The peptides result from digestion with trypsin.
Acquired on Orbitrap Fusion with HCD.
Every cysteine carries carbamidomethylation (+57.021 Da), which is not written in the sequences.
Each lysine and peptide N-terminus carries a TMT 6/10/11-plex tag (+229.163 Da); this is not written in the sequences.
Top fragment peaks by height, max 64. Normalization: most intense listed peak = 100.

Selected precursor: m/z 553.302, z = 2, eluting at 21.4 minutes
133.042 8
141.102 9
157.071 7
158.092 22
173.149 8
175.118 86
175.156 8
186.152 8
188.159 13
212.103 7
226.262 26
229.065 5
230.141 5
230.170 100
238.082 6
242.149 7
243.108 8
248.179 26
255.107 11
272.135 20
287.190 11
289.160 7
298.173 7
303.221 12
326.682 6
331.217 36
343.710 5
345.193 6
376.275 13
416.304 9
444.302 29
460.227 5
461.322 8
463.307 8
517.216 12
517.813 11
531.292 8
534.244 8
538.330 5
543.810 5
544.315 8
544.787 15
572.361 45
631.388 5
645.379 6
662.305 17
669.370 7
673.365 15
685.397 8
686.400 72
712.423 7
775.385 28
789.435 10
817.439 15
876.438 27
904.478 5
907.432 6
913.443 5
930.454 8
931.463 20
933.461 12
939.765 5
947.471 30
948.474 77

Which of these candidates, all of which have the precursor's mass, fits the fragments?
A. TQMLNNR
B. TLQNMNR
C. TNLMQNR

The peptide is TLQNMNR (B). Matched b and y fragment ions: 5 for A, 10 for B and 5 for C.

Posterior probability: 99%
Annotated peaks: 158.092 y1-NH3, 175.118 y1, 230.170 intact tag, 242.149 LQ internal, 243.108 QN internal, 272.135 y2-NH3, 289.160 y2, 303.221 a1, 331.217 b1, 416.304 a2, 444.302 b2, 517.216 y4-NH3, 534.244 y4, 544.787 precursor-NH3++, 572.361 b3, 662.305 y5, 669.370 b4-NH3, 686.400 b4, 775.385 y6, 817.439 b5